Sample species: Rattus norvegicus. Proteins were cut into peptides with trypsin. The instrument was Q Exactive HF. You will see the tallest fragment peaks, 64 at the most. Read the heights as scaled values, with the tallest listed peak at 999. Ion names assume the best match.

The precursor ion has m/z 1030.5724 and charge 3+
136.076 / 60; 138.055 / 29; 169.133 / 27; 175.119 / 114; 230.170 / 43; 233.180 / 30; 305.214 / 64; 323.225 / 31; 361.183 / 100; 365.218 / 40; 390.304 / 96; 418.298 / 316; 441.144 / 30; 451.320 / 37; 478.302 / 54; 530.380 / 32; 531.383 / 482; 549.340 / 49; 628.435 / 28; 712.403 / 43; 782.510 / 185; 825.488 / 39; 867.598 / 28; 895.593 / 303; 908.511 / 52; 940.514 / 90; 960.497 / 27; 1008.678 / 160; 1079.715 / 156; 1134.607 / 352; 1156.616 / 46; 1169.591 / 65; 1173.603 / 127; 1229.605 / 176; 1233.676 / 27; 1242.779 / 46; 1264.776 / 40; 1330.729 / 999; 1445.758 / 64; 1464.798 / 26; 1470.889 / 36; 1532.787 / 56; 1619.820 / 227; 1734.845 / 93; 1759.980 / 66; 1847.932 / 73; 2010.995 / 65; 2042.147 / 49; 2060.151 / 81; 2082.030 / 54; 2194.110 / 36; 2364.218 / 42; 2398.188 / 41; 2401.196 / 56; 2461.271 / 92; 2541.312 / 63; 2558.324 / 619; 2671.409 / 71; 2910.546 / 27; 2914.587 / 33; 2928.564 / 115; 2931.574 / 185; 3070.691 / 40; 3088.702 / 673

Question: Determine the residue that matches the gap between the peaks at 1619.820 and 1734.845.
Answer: The gap comes to 115.025. The residue that fits is aspartate (D), residue mass 115.027.

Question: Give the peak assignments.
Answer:
y1 +R	175.119
y3 +AD	361.183
y5 +K(tmtpro)D	908.511
y7 +PE	1134.607
y8 +V	1233.676
y9 +P	1330.729
y10 +D	1445.758
y11 +S	1532.787
y12 +S	1619.820
y13 +D	1734.845
y14 +L	1847.932
y15 +Y	2010.995
y16 +A	2082.030
b1 +(tmtpro)-I	418.298
b2 +L	531.383
b3 +P	628.435
b5 +PG	782.510
b6 +L	895.593
b7 +L	1008.678
b8 +A	1079.715
b9 +Y	1242.779
b11 +LD	1470.889
b14 +SSD	1759.980
y21-18	2541.312
a1	390.304
a6	867.598
LPPG internal	365.218
PPGLL internal	478.302
PPGLLA internal	549.340
PEK(tmtpro)DAD internal	960.497
imm. Y	136.076
cleaved tag	305.214

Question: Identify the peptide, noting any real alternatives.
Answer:
  (tmtpro)-ILPPGLLAYLDSSDPVPEK(tmtpro)DADR - 99%

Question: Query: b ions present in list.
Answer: b1, b2, b3, b5, b6, b7, b8, b9, b11 and b14.

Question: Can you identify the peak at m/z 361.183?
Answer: The ion y3 accounts for m/z 361.183: the last 3 residues (ADR), charge 1+.

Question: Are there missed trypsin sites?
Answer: 1 missed: after K19.

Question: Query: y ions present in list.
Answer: y1, y3, y5, y7, y8, y9, y10, y11, y12, y13, y14, y15 and y16.